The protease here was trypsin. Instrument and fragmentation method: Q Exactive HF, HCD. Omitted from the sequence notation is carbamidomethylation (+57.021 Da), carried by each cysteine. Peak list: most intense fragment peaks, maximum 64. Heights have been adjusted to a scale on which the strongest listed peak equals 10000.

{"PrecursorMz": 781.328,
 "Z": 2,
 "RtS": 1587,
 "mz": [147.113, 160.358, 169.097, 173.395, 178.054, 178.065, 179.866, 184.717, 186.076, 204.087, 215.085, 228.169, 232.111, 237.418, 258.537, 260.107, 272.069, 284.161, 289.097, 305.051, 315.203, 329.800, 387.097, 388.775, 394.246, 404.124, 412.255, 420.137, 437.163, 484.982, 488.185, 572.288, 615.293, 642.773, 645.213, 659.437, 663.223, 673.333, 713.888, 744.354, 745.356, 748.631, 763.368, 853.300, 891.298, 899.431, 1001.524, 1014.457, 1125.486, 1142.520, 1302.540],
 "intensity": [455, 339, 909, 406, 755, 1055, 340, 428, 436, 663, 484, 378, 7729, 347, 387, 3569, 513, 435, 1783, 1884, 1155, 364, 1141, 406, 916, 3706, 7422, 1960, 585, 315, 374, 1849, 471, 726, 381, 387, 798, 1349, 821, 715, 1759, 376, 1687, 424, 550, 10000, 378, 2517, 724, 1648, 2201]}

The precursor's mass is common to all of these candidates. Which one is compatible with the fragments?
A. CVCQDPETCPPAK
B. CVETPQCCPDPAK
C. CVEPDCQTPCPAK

Choice A, CVCQDPETCPPAK. The matched b and y ions number 12 for A, 4 for B and 6 for C.

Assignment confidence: very high
Marked peaks: 147.113 -> y1, 169.097 -> PA internal, 232.111 -> a2, 260.107 -> b2, 289.097 -> CQ internal, 315.203 -> y3, 394.246 -> y4-H2O, 404.124 -> CQD internal, 412.255 -> y4, 420.137 -> b3, 488.185 -> PETC internal, 572.288 -> y5, 642.773 -> y11-H2O²⁺, 645.213 -> b5-H2O, 663.223 -> b5, 673.333 -> y6, 899.431 -> y8, 1014.457 -> y9, 1125.486 -> y10-NH3, 1142.520 -> y10, 1302.540 -> y11